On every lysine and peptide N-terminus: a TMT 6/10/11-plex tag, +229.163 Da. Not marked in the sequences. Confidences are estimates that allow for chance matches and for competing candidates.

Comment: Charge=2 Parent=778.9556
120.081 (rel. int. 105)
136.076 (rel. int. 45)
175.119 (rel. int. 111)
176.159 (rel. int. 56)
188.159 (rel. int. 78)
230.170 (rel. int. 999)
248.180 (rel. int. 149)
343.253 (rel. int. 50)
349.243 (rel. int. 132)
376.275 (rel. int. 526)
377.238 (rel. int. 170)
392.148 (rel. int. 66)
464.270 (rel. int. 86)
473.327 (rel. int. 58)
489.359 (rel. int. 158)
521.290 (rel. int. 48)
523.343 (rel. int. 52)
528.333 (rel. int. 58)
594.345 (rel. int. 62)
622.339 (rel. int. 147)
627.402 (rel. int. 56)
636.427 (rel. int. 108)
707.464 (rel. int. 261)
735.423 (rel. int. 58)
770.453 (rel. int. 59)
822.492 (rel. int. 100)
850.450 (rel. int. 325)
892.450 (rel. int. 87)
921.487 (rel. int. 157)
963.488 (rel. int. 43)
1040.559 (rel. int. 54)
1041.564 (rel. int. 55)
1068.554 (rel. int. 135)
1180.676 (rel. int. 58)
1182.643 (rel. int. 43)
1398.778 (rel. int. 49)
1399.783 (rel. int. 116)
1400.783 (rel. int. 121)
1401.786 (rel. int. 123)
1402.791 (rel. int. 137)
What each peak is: 120.08 -> Imm-F, 230.17 -> intact tag, 349.24 -> a1+, 376.28 -> y1+, 377.24 -> b1+, 464.27 -> b2+, 489.36 -> y2+, 521.29 -> b3+, 594.35 -> a4+, 622.34 -> b4+, 636.43 -> y3+, 707.46 -> y4+, 735.42 -> b5+, 822.49 -> y5+, 850.45 -> b6+, 921.49 -> b7+, 1040.56 -> a8+, 1041.56 -> a8+ iso1, 1068.55 -> b8+, 1180.68 -> y9+
Best hit: FSGTIDAFIK
Reliability: secure, 99%
Modified residues: only the fixed ones
Calculated mass: 1555.9016 Da
Error: -3.2 ppm
Bonds covered: 9 of 9
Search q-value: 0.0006
Neutral mass: 1555.897 Da
Order not shown by the fragments: none

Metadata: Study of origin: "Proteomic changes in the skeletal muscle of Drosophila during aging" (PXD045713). Organism of origin: Drosophila melanogaster. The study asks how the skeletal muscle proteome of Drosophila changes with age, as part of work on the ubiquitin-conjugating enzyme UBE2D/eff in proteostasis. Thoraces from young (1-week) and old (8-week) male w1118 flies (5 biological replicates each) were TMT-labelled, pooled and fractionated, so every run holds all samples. Experimental condition: run type: fraction series; strain: w1118; material: thorax (skeletal muscle), male; mixed conditions: age 1 week and 8 weeks; fraction: 7. Proteins were digested with trypsin. MS/MS on Orbitrap Fusion, fragmentation by HCD.